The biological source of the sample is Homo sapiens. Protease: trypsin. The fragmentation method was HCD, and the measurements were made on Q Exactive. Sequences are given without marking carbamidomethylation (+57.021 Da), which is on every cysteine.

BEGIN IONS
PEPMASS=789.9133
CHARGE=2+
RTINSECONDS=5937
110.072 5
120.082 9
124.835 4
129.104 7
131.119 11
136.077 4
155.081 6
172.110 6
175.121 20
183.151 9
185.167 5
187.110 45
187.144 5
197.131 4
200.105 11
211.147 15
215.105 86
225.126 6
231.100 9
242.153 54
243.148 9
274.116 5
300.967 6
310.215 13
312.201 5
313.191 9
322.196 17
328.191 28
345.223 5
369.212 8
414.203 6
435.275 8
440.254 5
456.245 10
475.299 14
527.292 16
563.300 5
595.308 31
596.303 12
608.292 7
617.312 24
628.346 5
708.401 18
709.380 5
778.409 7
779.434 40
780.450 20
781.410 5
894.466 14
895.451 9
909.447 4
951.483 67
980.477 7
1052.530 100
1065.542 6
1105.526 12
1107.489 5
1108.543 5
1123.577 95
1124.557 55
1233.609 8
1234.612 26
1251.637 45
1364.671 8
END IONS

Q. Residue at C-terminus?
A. Arginine [R].

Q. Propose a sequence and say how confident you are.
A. DVIQATGDAICIFR
Estimated confidence: confident, 99%

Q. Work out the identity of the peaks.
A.
- 175.12: y1
- 322.20: y2
- 435.28: y3
- 595.31: y4
- 708.40: y5
- 779.43: y6
- 894.47: y7
- 951.48: y8
- 1052.53: y9
- 1123.58: y10
- 1251.64: y11
- 215.11: b2
- 328.19: b3
- 456.25: b4
- 527.29: b5
- 628.35: b6
- 1233.61: y11-H2O
- 1234.61: y11-NH3
- 617.31: y11-H2O(2+)
- 187.11: a2
- 781.41: prec-NH3(2+)
- 172.11: QA-CO internal
- 200.11: QA internal
- 242.15: IQ internal
- 313.19: IQA internal
- 120.08: imm. F